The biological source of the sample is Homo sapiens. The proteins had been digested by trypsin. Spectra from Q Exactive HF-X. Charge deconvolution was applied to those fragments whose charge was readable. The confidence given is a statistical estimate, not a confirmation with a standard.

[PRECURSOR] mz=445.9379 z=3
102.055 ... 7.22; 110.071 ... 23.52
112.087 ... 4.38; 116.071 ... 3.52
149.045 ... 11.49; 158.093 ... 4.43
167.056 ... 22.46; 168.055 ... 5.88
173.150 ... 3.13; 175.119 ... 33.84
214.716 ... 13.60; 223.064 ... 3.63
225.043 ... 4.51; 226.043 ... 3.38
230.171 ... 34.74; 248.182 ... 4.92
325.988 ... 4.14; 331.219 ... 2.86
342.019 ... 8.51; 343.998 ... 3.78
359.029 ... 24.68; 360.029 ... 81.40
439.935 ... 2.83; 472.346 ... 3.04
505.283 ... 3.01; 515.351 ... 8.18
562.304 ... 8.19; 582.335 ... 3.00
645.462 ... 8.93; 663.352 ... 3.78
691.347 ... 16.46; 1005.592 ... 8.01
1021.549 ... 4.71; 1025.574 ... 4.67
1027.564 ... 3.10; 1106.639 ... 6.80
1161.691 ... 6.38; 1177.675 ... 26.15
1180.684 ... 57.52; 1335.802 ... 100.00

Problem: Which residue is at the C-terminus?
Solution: The residue is arginine (R).

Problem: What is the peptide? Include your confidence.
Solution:
#1 (tmt)-TSSGEIK(tmt)R, 99%

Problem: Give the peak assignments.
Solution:
precursor 1335.802
tag ion 230.171
y1 175.119
b5 691.347
y3 645.462
b4 562.304
y2-NH3 515.351
y7 1005.592
E immonium 102.055
b7 1161.691
y1-NH3 158.093
R-NH3 immonium 112.087
a5 663.352
b3 505.283
b1 331.219
precursor-H2O+++ 439.935

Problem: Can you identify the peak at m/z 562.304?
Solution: m/z 562.304 represents b4, namely the first 4 residues (TSSG), charge 1+.

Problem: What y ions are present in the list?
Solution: y1, y3 and y7.